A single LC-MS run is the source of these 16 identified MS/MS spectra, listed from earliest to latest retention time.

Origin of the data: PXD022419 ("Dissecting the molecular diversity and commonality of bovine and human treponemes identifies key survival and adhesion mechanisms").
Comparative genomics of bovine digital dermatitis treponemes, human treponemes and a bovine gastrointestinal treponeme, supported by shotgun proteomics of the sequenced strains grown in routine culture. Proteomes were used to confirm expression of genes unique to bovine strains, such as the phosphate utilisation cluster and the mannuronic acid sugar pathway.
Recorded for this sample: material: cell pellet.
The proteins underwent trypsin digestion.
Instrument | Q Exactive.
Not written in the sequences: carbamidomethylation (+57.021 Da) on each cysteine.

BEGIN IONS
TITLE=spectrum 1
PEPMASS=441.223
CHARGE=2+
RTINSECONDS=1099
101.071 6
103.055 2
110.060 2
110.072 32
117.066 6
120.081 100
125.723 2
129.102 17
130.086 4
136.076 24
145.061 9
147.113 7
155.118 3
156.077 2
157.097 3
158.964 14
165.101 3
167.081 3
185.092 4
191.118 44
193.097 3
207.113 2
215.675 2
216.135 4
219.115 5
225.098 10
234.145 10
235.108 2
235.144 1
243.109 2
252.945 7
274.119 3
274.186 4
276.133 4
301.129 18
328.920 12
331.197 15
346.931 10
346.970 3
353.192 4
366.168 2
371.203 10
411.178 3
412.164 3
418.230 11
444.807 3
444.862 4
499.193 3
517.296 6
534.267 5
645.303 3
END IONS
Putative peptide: SGGYVSPSK, 99%
Molecular formula: C38H60N10O14
Residues whose order the peaks leave open: S1-G2, G3-Y4
Labelled peaks: {"a2": 117.07, "y1-H2O": 129.10, "y1-NH3": 130.09, "imm Y": 136.08, "b2": 145.06, "y1": 147.11, "y2-H2O": 216.14, "y2": 234.15, "y3": 331.20, "y4": 418.23, "y5": 517.30}

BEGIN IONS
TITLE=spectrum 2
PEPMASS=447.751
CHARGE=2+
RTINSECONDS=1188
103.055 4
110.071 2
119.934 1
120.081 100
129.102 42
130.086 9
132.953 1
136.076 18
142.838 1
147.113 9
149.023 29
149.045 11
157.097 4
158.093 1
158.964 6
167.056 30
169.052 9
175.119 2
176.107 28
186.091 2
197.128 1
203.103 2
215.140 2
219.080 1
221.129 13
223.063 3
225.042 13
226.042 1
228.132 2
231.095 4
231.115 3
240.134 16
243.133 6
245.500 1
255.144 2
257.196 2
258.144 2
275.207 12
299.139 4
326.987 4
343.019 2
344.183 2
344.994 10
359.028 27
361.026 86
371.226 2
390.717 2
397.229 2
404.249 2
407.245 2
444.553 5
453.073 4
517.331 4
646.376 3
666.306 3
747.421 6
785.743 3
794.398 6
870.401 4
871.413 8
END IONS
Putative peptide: FTELEKK, 98%
Molecular formula: C41H67N9O13
Residues whose order the peaks leave open: none
Labelled peaks: {"imm F": 120.08, "y1-H2O": 129.10, "y1-NH3": 130.09, "y1": 147.11, "a2": 221.13, "b2-H2O": 231.12, "y2-H2O": 257.20, "y2": 275.21, "int TEL": 344.18, "int LEK": 371.23, "y3": 404.25, "y4": 517.33, "y5": 646.38, "y6": 747.42}

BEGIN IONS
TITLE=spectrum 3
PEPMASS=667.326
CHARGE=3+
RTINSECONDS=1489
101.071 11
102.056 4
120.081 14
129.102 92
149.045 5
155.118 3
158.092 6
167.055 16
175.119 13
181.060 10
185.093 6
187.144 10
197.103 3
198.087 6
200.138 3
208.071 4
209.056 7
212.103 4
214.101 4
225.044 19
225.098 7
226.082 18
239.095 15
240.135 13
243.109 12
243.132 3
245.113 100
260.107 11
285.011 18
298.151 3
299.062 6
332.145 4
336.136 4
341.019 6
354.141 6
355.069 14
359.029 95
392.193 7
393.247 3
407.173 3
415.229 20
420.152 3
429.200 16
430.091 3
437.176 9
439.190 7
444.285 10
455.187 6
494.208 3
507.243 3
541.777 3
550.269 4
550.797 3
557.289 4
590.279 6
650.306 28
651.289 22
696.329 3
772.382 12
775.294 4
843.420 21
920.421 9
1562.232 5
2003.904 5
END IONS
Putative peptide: QNQTIEADEKAGSAKPSPE, 90%
Molecular formula: C82H134N24O34
Residues whose order the peaks leave open: Q1-N2, Q3-K10, G12-A14, P18-E19
Labelled peaks: {"a1": 101.07, "imm E": 102.06, "b2-H2O": 225.10, "b2-NH3": 226.08, "b2": 243.11, "y2": 245.11, "y3": 332.15, "b3-NH3": 354.14, "y4": 429.20, "b4-NH3": 455.19, "y11-H2O++": 541.78, "y5": 557.29, "b6-H2O": 696.33, "y8": 772.38, "y9": 843.42}

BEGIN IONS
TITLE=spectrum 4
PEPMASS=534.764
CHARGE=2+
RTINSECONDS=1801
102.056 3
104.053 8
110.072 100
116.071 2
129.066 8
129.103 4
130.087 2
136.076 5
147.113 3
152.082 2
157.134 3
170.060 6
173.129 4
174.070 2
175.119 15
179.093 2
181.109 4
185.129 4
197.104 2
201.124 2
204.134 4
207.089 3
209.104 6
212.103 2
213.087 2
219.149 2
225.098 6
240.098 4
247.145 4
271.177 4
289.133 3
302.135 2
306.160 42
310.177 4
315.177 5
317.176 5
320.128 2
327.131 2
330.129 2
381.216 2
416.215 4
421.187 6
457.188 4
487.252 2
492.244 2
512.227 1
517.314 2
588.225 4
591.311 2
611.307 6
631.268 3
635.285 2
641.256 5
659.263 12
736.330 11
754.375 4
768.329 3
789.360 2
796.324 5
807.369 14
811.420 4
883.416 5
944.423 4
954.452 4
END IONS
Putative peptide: EQSLTEAYK, 99%
Molecular formula: C46H73N11O18
Residues whose order the peaks leave open: E1-Q2, S3-L4, T5-E6
Labelled peaks: {"a1": 102.06, "y1-H2O": 129.10, "y1-NH3": 130.09, "imm Y": 136.08, "y1": 147.11, "b2-H2O": 240.10, "int TEA": 302.14, "y5++": 306.16, "y2": 310.18, "b3-H2O": 327.13, "y3": 381.22, "y4-H2O": 492.24, "y5": 611.31, "y7": 811.42}
Another precursor seems to contribute: HSTMMAHATVDDMR [z=3] - y1 175.12, b2 225.10, y3 421.19, b4 457.19, b5 588.23, y5 635.29, b6 659.26, y6 736.33, b7 796.32, y7 807.37, y8 944.42

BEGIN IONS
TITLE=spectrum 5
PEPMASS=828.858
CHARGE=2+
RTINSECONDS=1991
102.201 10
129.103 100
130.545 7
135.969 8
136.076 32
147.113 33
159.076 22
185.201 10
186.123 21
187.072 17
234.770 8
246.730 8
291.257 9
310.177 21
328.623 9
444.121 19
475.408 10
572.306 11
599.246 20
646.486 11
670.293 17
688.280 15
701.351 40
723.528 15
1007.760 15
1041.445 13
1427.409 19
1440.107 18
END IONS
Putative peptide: DADGKEEEIACEYK, 90%
Molecular formula: C68H105N17O29S
Residues whose order the peaks leave open: D1-A2, D3-E6, E7-I9, C11-E12
Labelled peaks: {"y1-H2O": 129.10, "imm Y": 136.08, "y1": 147.11, "a2": 159.08, "b2": 187.07, "y2": 310.18, "y4": 599.25, "y5": 670.29, "y8": 1041.45}

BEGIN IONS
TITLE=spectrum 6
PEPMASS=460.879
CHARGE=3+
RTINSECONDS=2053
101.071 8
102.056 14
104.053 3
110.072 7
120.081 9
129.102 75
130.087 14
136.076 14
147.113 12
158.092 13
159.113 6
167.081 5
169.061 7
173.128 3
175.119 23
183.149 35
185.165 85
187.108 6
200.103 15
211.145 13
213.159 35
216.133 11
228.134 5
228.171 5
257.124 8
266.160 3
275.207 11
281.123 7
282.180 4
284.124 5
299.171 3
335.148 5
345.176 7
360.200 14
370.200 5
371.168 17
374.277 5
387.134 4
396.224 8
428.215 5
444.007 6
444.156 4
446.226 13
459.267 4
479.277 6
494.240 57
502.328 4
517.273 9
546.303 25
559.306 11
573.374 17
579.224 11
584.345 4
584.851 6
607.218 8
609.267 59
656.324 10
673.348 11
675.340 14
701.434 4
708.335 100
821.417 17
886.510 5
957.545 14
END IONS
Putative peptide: CPEGYVESVNAR, 90%
Molecular formula: C57H89N17O21S
Residues whose order the peaks leave open: C1-E3, N10-A11
Labelled peaks: {"imm E": 102.06, "imm Y": 136.08, "y1-NH3": 158.09, "y1": 175.12, "y3": 360.20, "b3": 387.13, "b4": 444.16, "y4": 459.27, "y5": 546.30, "a5": 579.22, "b5": 607.22, "y6": 675.34}
Another precursor seems to contribute: SKETLNPLANAQAQVKK [z=4] - y1 147.11, b2 216.13, y2 275.21, b3 345.18, y3 374.28, b4 446.23, b5 559.31, y5 573.37, b6 673.35, y6 701.43, y8 886.51, y9 957.55

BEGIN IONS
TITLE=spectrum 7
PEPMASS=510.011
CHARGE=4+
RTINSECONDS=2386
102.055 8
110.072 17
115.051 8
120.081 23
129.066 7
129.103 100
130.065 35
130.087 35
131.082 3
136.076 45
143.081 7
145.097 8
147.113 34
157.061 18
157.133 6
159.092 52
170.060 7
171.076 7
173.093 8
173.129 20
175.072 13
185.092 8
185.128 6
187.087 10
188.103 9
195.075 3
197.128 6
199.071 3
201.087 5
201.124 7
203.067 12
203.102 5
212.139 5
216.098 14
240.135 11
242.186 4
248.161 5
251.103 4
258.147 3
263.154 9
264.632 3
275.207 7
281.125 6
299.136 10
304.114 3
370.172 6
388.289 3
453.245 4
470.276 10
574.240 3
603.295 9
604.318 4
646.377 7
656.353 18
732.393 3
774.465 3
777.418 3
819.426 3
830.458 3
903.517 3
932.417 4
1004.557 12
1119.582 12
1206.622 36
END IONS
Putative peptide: NTTAWGSLSDTEKEELKK, 99%
Molecular formula: C87H141N23O33
Residues whose order the peaks leave open: N1-T2, T3-W5, G6-L8
Labelled peaks: {"imm E": 102.06, "y1-H2O": 129.10, "y1-NH3": 130.09, "y1": 147.11, "imm W": 159.09, "a2": 188.10, "b2-NH3": 199.07, "b2": 216.10, "int GSL-H2O": 240.14, "int GSL": 258.15, "y2": 275.21, "b3-H2O": 299.14, "int SDT": 304.11, "b4-H2O": 370.17, "y3": 388.29, "y5": 646.38, "y13++": 732.39, "y6": 774.47, "y7": 903.52, "y8": 1004.56, "y9": 1119.58, "y10": 1206.62}

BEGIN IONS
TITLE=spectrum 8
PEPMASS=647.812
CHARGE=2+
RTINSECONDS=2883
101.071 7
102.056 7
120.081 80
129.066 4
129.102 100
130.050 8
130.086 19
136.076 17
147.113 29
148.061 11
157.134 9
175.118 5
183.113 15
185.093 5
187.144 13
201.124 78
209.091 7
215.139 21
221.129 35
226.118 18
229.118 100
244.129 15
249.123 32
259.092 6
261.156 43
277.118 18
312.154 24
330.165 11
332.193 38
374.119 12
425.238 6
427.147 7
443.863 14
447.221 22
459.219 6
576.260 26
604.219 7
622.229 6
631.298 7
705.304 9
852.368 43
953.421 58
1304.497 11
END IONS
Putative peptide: IDITFEEDANK, 99%
Molecular formula: C56H87N13O22
Residues whose order the peaks leave open: I1-D2
Labelled peaks: {"imm E": 102.06, "imm F": 120.08, "y1-H2O": 129.10, "y1-NH3": 130.09, "y1": 147.11, "int IT-CO": 187.14, "a2": 201.12, "int IT": 215.14, "int TF-CO": 221.13, "b2": 229.12, "y2-NH3": 244.13, "int TF": 249.12, "int EE": 259.09, "y2": 261.16, "int FE": 277.12, "int DIT-H2O": 312.15, "int DIT": 330.17, "y3": 332.19, "int EED": 374.12, "b4-H2O": 425.24, "y4": 447.22, "y5": 576.26, "y6": 705.30, "y7": 852.37, "y8": 953.42}

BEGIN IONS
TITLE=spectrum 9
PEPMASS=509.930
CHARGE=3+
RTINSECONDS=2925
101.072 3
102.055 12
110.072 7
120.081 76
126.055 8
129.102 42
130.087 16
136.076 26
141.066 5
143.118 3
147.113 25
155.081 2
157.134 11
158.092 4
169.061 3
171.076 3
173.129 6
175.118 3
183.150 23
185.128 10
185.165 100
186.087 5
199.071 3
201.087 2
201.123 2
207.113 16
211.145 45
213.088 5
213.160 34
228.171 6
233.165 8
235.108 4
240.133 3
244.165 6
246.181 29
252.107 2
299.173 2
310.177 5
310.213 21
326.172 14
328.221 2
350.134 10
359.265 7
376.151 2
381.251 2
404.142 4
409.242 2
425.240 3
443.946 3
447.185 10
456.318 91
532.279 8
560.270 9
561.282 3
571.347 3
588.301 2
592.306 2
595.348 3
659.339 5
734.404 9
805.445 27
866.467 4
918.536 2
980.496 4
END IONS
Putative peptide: ESFLANAEKEVYK, 90%
Molecular formula: C69H106N16O23
Residues whose order the peaks leave open: E1-A5, A7-E10
Labelled peaks: {"a1": 102.06, "imm F": 120.08, "y1-H2O": 129.10, "y1-NH3": 130.09, "imm Y": 136.08, "y1": 147.11, "b2-H2O": 199.07, "int LAN": 299.17, "y2": 310.18, "y3": 409.24, "b10++": 560.27, "y7": 866.47, "y8": 980.50}
Another precursor seems to contribute: VLAYDPLVK [z=2] - b2 213.16, y2 246.18, y3 359.27, y4 456.32, y5 571.35, b6 659.34, y6 734.40, y7 805.45, y8 918.54

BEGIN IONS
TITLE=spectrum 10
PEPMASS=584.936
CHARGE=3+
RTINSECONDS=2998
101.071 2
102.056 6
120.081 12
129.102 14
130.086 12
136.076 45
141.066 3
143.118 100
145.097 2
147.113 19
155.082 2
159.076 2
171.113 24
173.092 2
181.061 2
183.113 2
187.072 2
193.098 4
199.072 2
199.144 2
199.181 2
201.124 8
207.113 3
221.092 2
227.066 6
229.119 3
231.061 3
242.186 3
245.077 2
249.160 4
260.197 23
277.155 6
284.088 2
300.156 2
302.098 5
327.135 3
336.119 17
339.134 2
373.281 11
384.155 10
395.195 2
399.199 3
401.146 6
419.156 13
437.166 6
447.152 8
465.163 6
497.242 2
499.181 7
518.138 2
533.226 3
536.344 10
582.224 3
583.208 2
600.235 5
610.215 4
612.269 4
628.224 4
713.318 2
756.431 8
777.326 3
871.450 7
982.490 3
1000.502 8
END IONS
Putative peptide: ADIAQSFATADDDGDIK, 90%
Molecular formula: C73H113N19O31
Residues whose order the peaks leave open: A1-D2, A4-A10, D11-D15
Labelled peaks: {"imm Q": 101.07, "imm F": 120.08, "y1-H2O": 129.10, "y1-NH3": 130.09, "y1": 147.11, "a2": 159.08, "b2": 187.07, "y2-H2O": 242.19, "y2": 260.20, "b3": 300.16, "y7": 777.33}
Another precursor seems to contribute: AVEDGYYLLK [z=2] - b2 171.11, y3 373.28, y4 536.34, y6 756.43, y8 1000.50

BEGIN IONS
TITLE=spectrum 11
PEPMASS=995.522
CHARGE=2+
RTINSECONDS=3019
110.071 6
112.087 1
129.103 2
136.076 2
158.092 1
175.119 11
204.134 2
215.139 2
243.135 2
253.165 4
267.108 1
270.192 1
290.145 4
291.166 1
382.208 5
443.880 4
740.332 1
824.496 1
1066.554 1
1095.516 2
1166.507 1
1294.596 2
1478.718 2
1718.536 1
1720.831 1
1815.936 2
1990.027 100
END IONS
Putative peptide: LRELAIQAANGIYSAEDR, 90%
Molecular formula: C85H140N26O29
Residues whose order the peaks leave open: L1-R2, E3-L4, A5-I6, A9-I12, Y13-E16
Labelled peaks: {"imm R-NH3": 112.09, "imm Y": 136.08, "y1-NH3": 158.09, "y1": 175.12, "b2-NH3": 253.17, "b2": 270.19, "y2": 290.15, "b3-NH3": 382.21, "y6": 740.33, "b7": 824.50, "y10": 1095.52, "y12": 1294.60, "y14": 1478.72, "y16": 1720.83, "b17": 1815.94, "prec": 1990.03}

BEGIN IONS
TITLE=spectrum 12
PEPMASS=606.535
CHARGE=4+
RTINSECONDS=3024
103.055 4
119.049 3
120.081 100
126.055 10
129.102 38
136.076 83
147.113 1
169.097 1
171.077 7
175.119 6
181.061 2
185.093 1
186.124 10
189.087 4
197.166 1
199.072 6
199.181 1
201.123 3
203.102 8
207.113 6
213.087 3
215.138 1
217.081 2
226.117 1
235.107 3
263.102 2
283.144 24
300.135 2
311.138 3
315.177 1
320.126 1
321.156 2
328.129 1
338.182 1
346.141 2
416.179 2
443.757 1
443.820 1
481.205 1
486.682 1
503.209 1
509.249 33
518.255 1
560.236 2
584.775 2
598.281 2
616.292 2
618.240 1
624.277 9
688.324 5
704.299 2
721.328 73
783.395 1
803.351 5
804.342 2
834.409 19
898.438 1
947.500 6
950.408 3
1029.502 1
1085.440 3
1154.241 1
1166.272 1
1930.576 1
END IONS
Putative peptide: ESFYFDGKDDSGKILPDGNYR, 90%
Molecular formula: C108H155N27O37
Residues whose order the peaks leave open: E1-S2, F3-K13, G18-N19
Labelled peaks: {"imm F": 120.08, "imm Y": 136.08, "y1": 175.12, "int PD-CO": 185.09, "int GK": 186.12, "a2": 189.09, "b2-H2O": 199.07, "int SF-CO": 207.11, "int PD": 213.09, "b2": 217.08, "int SF": 235.11, "int FD": 263.10, "int FY-CO": 283.14, "int FY": 311.14, "int FDG": 320.13, "y2-NH3": 321.16, "y2": 338.18, "b3-H2O": 346.14, "int DGKD": 416.18, "y4": 509.25, "y5": 624.28, "y6-NH3": 704.30, "y6": 721.33, "y7": 834.41, "y8": 947.50}

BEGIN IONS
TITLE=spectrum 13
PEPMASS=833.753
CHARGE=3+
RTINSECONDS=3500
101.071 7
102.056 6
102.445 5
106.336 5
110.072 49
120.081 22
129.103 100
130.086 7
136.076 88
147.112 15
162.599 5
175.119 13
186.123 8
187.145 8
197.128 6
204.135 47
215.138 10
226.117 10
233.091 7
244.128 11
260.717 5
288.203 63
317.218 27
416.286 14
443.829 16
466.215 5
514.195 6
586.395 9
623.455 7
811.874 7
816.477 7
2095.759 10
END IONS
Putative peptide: YDKVDATHLSDFYQTEGIVLGK, 90%
Molecular formula: C113H171N27O37
Residues whose order the peaks leave open: Y1-Q14, T15-E16, G17-I18
Labelled peaks: {"imm Q": 101.07, "imm E": 102.06, "imm H": 110.07, "imm F": 120.08, "y1-H2O": 129.10, "y1-NH3": 130.09, "imm Y": 136.08, "y1": 147.11, "y2-H2O": 186.12, "y2": 204.14, "int DK": 244.13, "y3": 317.22, "y4": 416.29, "y6": 586.40, "y8": 816.48}

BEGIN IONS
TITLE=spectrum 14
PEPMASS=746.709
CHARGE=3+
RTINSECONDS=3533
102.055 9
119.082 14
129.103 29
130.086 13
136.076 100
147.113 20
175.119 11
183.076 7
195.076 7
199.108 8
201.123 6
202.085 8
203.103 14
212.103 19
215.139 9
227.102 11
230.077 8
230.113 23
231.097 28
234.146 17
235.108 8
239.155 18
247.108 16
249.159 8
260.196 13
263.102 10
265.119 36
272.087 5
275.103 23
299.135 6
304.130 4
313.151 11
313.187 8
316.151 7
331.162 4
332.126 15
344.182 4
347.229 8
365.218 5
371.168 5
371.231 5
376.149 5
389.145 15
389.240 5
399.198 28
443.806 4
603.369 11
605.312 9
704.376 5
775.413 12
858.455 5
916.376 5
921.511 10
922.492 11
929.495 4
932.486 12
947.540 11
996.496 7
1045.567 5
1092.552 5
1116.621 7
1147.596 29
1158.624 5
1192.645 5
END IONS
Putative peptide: TQTVDFVSSDPNSGTVTLEIK, 90%
Molecular formula: C96H156N24O37
Residues whose order the peaks leave open: T1-Q2, V4-D10, P11-N12, S13-V16, T17-L18
Labelled peaks: {"imm E": 102.06, "y1-H2O": 129.10, "y1-NH3": 130.09, "y1": 147.11, "b2-H2O": 212.10, "b2": 230.11, "y2": 260.20, "b3-H2O": 313.15, "b3": 331.16, "y3-H2O": 371.23, "y3": 389.24, "y5": 603.37, "y9": 947.54, "y19-NH3++": 996.50, "y11": 1158.62}

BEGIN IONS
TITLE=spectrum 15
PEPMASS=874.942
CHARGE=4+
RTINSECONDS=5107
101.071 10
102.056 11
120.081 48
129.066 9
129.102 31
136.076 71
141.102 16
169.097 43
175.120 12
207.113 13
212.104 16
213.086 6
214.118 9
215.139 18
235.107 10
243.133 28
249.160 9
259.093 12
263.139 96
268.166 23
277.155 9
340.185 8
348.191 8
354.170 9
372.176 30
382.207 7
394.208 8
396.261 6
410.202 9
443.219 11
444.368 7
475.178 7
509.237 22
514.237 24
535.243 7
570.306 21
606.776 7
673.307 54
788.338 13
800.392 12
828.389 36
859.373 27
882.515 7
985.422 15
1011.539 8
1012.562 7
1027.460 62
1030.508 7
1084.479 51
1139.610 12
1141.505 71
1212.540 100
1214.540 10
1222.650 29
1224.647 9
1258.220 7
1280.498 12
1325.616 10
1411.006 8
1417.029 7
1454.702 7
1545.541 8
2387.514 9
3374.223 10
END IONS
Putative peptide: GGVPAVKPELFEQTLAYIEELAGGPAADTEHMR, 90%
Molecular formula: C155H242N40O50S
Residues whose order the peaks leave open: G1-V3, P4-A5, V6-E12, Q13-E20, P25-A26, T29-E30, H31-M32
Labelled peaks: {"imm Q": 101.07, "imm E": 102.06, "imm F": 120.08, "int AG": 129.07, "imm Y": 136.08, "int PA-CO": 141.10, "int PA": 169.10, "y1": 175.12, "int AY-CO": 207.11, "int GGP": 212.10, "b3": 214.12, "int TL": 215.14, "int AY": 235.11, "int EL": 243.13, "int YI-CO": 249.16, "int EE": 259.09, "int VPA": 268.17, "int YI": 277.16, "int PEL": 340.19, "int LAY": 348.19, "int IEE": 372.18, "b5": 382.21, "int PAVK": 396.26, "y3": 443.22, "y9++": 514.24, "int YIEE": 535.24, "y12++": 606.78, "y5": 673.31, "y6": 788.34, "y7": 859.37, "y9": 1027.46, "y10": 1084.48, "y11": 1141.51, "y12": 1212.54, "b12": 1224.65, "y13": 1325.62}

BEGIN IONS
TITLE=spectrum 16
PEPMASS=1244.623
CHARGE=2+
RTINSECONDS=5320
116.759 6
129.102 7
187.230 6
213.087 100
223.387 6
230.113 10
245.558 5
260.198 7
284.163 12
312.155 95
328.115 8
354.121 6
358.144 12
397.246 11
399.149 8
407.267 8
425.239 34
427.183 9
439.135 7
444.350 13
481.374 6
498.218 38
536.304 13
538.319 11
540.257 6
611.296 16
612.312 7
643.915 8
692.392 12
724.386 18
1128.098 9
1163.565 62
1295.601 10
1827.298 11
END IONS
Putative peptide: ADPDVILLDLEMPEMNGVEFLK, 90%
Molecular formula: C111H178N24O36S2
Residues whose order the peaks leave open: A1-D4, L8-M12, P13-N16, G17-V18, L21-K22
Labelled peaks: {"y1-H2O": 129.10, "y2": 260.20, "int PDV": 312.16, "int DPD": 328.12, "int EMP": 358.14, "b4": 399.15, "y3": 407.27, "int PDVI": 425.24, "int DPDV": 427.18, "b5": 498.22, "y4": 536.30, "int PDVIL": 538.32, "b6": 611.30, "y6": 692.39, "b7": 724.39, "y10": 1163.57}